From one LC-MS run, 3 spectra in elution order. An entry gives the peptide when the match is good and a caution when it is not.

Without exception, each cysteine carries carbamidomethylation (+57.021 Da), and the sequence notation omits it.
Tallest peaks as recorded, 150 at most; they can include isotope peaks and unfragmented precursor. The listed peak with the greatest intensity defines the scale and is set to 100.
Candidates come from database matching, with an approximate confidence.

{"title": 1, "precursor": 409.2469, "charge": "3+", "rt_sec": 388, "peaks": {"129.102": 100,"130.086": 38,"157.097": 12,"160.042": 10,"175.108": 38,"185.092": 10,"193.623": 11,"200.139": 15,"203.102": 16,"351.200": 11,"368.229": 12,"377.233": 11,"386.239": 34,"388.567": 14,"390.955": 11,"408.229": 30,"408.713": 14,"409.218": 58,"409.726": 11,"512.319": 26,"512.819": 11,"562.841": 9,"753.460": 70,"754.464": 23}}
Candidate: TTAAKPAAKPAAK
Match probability: 0.90
Competing matches: none in contention
Monoisotopic mass: 1224.7190 Da; Order taken from the database: A3-K5, P6-K9, P10-K13
Ion assignments: {"129.102": "y1-H2O", "130.086": "y1-NH3", "175.108": "a2", "185.092": "b2-H2O", "193.623": "y4++", "200.139": "y2-H2O", "203.102": "b2", "368.229": "y4-H2O", "377.233": "y8++", "386.239": "y4", "512.319": "y11++", "512.819": "y11++ isotope", "562.841": "y12++", "753.460": "y8", "754.464": "y8 isotope"}

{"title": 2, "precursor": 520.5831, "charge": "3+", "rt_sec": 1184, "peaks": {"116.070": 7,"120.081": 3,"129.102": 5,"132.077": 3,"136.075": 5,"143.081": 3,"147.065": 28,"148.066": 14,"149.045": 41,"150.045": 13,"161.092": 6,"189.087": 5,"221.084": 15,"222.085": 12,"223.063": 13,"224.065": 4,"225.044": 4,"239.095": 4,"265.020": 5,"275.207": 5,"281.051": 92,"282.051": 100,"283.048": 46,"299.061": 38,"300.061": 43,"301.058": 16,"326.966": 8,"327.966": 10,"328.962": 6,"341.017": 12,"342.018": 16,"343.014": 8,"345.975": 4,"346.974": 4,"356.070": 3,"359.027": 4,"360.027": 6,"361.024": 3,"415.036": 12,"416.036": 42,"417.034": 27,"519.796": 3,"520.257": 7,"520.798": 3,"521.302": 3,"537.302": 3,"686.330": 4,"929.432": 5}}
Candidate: STNQSLDNYFDKK
Match probability: 0.90
Competing matches: none in contention
Monoisotopic mass: 1558.7264 Da; Order taken from the database: S1-T2, N3-L6, D7-Y9, F10-D11
Ion assignments: {"120.081": "imm. F", "129.102": "y1-H2O", "136.075": "imm. Y", "161.092": "a2", "189.087": "b2", "275.207": "y2", "537.302": "y4", "686.330": "y11++", "929.432": "y7"}

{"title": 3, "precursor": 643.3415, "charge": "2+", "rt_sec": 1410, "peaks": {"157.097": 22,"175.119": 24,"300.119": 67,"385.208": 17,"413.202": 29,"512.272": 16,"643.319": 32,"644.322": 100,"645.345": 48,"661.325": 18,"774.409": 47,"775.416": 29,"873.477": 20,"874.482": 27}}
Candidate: DPISVLDGGSLGR
Match probability: 0.45
Competing matches: DPLSVLDGGSIGR (0.45)
These differ only by I and L, which have the same mass.
Ion assignments for the first candidate: {"175.119": "y1", "385.208": "a4", "413.202": "b4", "512.272": "b5", "661.325": "y7", "774.409": "y8", "775.416": "y8 isotope", "873.477": "y9"}

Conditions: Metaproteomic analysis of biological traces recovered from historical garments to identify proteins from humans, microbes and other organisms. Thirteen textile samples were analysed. Conditions of this sample: material: biological traces on historical clothing; extract: SDS-PAGE single band, trypsin digest. Digestion enzyme: trypsin. Which instrument? Orbitrap Astral.